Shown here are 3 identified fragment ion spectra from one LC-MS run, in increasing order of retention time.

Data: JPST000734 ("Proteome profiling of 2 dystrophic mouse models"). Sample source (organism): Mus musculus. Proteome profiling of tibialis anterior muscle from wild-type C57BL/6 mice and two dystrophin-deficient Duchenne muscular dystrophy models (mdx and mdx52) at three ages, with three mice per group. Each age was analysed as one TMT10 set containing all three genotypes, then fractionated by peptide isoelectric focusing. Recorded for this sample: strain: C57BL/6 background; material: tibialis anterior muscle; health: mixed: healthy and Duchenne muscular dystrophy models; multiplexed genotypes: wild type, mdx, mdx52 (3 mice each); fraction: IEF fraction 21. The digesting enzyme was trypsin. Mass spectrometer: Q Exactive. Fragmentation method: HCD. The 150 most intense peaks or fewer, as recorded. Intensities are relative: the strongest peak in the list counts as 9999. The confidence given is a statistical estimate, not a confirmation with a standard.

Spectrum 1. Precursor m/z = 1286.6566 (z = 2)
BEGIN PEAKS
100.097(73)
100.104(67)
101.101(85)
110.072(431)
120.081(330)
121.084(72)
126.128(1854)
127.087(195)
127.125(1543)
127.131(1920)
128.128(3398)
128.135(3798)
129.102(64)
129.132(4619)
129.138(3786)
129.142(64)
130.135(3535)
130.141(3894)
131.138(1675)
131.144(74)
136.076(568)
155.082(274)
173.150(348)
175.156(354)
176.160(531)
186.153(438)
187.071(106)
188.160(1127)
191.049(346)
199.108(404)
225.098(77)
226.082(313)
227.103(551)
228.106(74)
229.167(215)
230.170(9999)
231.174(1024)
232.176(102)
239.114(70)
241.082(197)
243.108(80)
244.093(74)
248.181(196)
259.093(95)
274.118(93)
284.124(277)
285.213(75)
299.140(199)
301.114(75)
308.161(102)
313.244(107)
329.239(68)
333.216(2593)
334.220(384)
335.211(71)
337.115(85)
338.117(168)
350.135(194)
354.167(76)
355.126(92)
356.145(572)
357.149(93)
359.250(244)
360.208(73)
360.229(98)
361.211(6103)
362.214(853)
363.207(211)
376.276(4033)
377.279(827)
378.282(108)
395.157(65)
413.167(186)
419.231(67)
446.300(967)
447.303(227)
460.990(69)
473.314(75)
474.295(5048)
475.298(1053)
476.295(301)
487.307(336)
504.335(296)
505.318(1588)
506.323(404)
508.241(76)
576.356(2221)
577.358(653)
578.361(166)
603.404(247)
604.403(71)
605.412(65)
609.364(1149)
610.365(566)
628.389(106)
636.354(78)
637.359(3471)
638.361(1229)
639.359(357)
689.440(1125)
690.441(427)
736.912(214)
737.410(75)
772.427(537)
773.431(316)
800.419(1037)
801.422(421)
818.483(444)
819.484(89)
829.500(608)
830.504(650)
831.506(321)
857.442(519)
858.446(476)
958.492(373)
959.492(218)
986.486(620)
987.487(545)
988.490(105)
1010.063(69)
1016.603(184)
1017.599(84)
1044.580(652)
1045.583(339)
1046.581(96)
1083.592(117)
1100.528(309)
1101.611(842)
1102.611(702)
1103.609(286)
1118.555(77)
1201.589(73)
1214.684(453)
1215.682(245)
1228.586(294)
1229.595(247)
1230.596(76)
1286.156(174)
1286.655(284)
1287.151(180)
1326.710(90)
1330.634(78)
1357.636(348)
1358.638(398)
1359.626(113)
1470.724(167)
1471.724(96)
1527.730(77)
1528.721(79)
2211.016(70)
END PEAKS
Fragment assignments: 376.276 y1, 505.318 y2, 576.356 y3, 689.440 y4, 818.483 y5, 1044.580 y7, 1214.684 y9, 361.211 b1, 474.295 b2, 637.359 b3, 800.419 b4, 857.442 b5, 986.486 b6, 1100.528 b7, 1228.586 b8, 1357.636 b9, 1470.724 b10, 1527.730 b11, 359.250 y1-NH3, 487.307 y2-H2O, 1083.592 y8-H2O, 1326.710 y10-NH3, 333.216 a1, 446.300 a2, 609.364 a3, 772.427 a4, 958.492 a6, 1286.156 precursor++, 127.087 internal GP-CO, 155.082 internal GP, 187.071 internal GE, 199.108 internal PE-CO, 226.082 internal EN-H2O, 227.103 internal PE, 241.082 internal EE-H2O, 243.108 internal NQ, 244.093 internal EN, 259.093 internal EE, 284.124 internal GPE, 301.114 internal GEN, 350.135 internal YGE, 356.145 internal PEE, 413.167 internal GPEE, 136.076 Y immonium, 230.170 whole tag, 126.128 reporter ion, 127.125 reporter ion, 127.131 reporter ion, 128.128 reporter ion, 128.135 reporter ion, 129.132 reporter ion, 129.138 reporter ion, 129.142 reporter ion, 130.135 reporter ion, 130.141 reporter ion, 131.138 reporter ion, 131.144 reporter ion, 228.106 internal PE iso1, 231.174 whole tag iso1, 232.176 whole tag iso2, 334.220 a1 iso1, 357.149 internal PEE iso1, 362.214 b1 iso1, 377.279 y1 iso1, 378.282 y1 iso2, 447.303 a2 iso1, 475.298 b2 iso1, 506.323 y2 iso1, 577.358 y3 iso1, 578.361 y3 iso2, 610.365 a3 iso1, 638.361 b3 iso1, 639.359 b3 iso2, 690.441 y4 iso1, 773.431 a4 iso1, 801.422 b4 iso1, 819.484 y5 iso1, 858.446 b5 iso1, 959.492 a6 iso1, 987.487 b6 iso1, 988.490 b6 iso2, 1045.583 y7 iso1, 1046.581 y7 iso2, 1215.682 y9 iso1, 1229.595 b8 iso1, 1230.596 b8 iso2, 1286.655 precursor++ iso1, 1287.151 precursor++ iso2, 1358.638 b9 iso1, 1471.724 b10 iso1, 1528.721 b11 iso1
Candidate sequences:
  [TMT6plex]-MLYYGENQELGPEEIAEK[TMT6plex] picked at isotope +1, confident
Theoretical neutral mass: 2570.2980 Da; Backbone bonds with an ion: 16 of 17; Protein match: Laminin subunit alpha-4 (Lama4, P97927); Species: Mus musculus

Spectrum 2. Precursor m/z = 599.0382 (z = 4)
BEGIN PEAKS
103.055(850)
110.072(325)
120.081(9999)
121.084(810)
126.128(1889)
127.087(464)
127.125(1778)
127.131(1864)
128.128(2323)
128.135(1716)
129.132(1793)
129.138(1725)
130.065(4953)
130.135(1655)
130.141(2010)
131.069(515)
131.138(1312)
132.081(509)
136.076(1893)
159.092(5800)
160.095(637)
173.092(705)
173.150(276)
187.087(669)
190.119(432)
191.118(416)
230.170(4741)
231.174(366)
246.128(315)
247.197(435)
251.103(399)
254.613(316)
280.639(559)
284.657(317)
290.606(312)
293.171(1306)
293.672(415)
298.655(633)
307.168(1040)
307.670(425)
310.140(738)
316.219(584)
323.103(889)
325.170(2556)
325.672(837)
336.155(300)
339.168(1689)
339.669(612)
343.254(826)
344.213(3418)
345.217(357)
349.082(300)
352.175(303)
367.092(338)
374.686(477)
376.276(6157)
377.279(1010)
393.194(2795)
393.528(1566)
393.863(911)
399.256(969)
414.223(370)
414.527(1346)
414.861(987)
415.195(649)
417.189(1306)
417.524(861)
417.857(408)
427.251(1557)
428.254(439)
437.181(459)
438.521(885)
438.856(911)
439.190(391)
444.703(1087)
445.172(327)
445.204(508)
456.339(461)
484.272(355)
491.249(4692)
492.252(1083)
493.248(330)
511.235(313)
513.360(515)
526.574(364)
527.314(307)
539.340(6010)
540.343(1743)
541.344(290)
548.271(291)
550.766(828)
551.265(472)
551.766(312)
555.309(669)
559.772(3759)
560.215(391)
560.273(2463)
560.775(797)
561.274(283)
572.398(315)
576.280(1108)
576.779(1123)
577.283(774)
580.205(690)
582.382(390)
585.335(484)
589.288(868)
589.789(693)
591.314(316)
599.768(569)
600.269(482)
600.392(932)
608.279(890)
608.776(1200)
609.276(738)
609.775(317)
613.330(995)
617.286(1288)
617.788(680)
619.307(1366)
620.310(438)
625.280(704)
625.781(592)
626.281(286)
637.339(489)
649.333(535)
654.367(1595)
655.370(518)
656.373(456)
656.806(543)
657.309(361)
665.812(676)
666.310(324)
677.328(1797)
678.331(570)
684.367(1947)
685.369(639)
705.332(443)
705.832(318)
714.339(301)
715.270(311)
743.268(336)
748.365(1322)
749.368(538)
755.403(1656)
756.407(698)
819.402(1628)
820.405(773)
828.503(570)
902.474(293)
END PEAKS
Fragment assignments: 376.276 y1, 539.340 y2, 559.772 y8++, 617.286 y9++, 665.812 y10++, 714.339 y11++, 344.213 b1, 491.249 b2, 677.328 b3, 748.365 b4, 819.402 b5, 444.703 y5-NH3++, 550.766 y8-H2O++, 608.279 y9-H2O++, 608.776 y9-NH3++, 656.806 y10-H2O++, 705.332 y11-H2O++, 427.251 b2-CH4SO, 613.330 b3-CH4SO, 684.367 b4-CH4SO, 755.403 b5-CH4SO, 902.474 b6-CH4SO, 316.219 a1, 649.333 a3, 310.140 internal PPD, 367.092 internal NVD[Cation:Ca], 120.081 F immonium, 136.076 Y immonium, 159.092 W immonium, 230.170 whole tag, 126.128 reporter ion, 127.125 reporter ion, 127.131 reporter ion, 128.128 reporter ion, 128.135 reporter ion, 129.132 reporter ion, 129.138 reporter ion, 130.135 reporter ion, 130.141 reporter ion, 131.138 reporter ion, 121.084 F immonium iso1, 160.095 W immonium iso1, 231.174 whole tag iso1, 345.217 b1 iso1, 377.279 y1 iso1, 428.254 b2-CH4SO iso1, 445.204 y5-NH3++ iso1, 492.252 b2 iso1, 540.343 y2 iso1, 541.344 y2 iso2, 551.265 y8-H2O++ iso1, 551.766 y8-H2O++ iso2, 560.273 y8++ iso1, 560.775 y8++ iso2, 561.274 y8++ iso3, 609.276 y9-NH3++ iso1, 609.775 y9-NH3++ iso2, 617.788 y9++ iso1, 657.309 y10-H2O++ iso1, 666.310 y10++ iso1, 678.331 b3 iso1, 685.369 b4-CH4SO iso1, 705.832 y11-H2O++ iso1, 749.368 b4 iso1, 756.407 b5-CH4SO iso1, 820.405 b5 iso1
Candidate sequences:
  [TMT6plex]-NM[Oxidation]WAAFPPDVGGNVDYK[TMT6plex] with a calcium ion in place of two protons (+37.947 Da); the site is not settled, probable

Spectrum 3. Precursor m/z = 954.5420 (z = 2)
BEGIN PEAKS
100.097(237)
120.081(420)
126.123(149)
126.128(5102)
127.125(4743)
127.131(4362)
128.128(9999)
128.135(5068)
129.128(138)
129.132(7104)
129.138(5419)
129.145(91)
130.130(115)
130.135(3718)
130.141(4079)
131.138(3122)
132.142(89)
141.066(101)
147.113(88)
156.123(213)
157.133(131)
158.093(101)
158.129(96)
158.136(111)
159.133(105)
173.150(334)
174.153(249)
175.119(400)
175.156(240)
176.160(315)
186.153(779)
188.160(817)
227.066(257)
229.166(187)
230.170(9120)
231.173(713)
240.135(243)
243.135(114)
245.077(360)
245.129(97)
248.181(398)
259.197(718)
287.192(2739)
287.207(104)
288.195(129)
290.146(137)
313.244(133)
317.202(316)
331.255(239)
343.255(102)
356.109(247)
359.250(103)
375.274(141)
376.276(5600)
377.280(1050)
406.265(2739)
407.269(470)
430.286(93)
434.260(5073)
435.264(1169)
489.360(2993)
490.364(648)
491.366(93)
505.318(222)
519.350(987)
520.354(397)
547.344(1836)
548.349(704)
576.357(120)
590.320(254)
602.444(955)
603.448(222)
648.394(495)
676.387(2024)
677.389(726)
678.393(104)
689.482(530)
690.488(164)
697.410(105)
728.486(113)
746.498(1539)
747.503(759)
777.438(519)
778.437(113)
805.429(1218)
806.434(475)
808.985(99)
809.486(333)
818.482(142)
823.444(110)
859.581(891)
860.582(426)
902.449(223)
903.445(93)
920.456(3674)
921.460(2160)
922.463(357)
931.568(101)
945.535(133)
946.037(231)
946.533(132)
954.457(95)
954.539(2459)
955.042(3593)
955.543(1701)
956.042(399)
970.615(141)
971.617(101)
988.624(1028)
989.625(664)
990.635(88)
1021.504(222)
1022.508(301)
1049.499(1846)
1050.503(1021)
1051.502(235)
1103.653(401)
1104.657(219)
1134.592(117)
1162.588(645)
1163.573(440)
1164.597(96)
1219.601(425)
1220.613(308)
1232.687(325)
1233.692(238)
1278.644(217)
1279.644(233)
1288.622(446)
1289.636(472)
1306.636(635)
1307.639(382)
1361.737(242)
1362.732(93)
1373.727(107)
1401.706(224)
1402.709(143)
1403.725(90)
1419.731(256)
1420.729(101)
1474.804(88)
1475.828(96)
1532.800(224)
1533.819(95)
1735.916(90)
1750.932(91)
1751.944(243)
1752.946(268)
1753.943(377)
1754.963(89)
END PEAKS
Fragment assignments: 376.276 y1, 489.360 y2, 602.444 y3, 689.482 y4, 746.498 y5, 859.581 y6, 988.624 y7, 1103.653 y8, 1232.687 y9, 1361.737 y10, 287.192 b1, 434.260 b2, 547.344 b3, 676.387 b4, 805.429 b5, 920.456 b6, 1049.499 b7, 1162.588 b8, 1219.601 b9, 1306.636 b10, 1419.731 b11, 1532.800 b12, 359.250 y1-NH3, 728.486 y5-H2O, 970.615 y7-H2O, 902.449 b6-H2O, 1288.622 b10-H2O, 1401.706 b11-H2O, 259.197 a1, 406.265 a2, 519.350 a3, 648.394 a4, 777.438 a5, 1021.504 a7, 1134.592 a8, 1278.644 a10, 945.535 precursor-H2O++, 954.539 precursor++, 227.066 internal ED-H2O, 243.135 internal IE, 245.077 internal ED, 120.081 F immonium, 230.170 whole tag, 126.123 reporter ion, 126.128 reporter ion, 127.125 reporter ion, 127.131 reporter ion, 128.128 reporter ion, 128.135 reporter ion, 129.128 reporter ion, 129.132 reporter ion, 129.138 reporter ion, 129.145 reporter ion, 130.130 reporter ion, 130.135 reporter ion, 130.141 reporter ion, 131.138 reporter ion, 132.142 reporter ion iso1, 231.173 whole tag iso1, 288.195 b1 iso1, 377.280 y1 iso1, 407.269 a2 iso1, 435.264 b2 iso1, 490.364 y2 iso1, 491.366 y2 iso2, 520.354 a3 iso1, 548.349 b3 iso1, 603.448 y3 iso1, 677.389 b4 iso1, 678.393 b4 iso2, 690.488 y4 iso1, 747.503 y5 iso1, 778.437 a5 iso1, 806.434 b5 iso1, 860.582 y6 iso1, 903.445 b6-H2O iso1, 921.460 b6 iso1, 922.463 b6 iso2, 946.037 precursor-H2O++ iso1, 946.533 precursor-H2O++ iso2, 955.042 precursor++ iso1, 955.543 precursor++ iso2, 956.042 precursor++ iso3, 971.617 y7-H2O iso1, 989.625 y7 iso1, 990.635 y7 iso2, 1050.503 b7 iso1, 1051.502 b7 iso2, 1104.657 y8 iso1, 1220.613 b9 iso1, 1233.692 y9 iso1, 1279.644 a10 iso1, 1289.636 b10-H2O iso1, 1307.639 b10 iso1, 1362.732 y10 iso1, 1402.709 b11-H2O iso1, 1403.725 b11-H2O iso2, 1420.729 b11 iso1
Candidate sequences:
  [TMT6plex]-GFIEEDELGSILK[TMT6plex], confident
Theoretical neutral mass: 1907.0657 Da; Backbone bonds with an ion: 12 of 12; Protein match: Parvalbumin alpha (Pvalb, P32848); Species: Mus musculus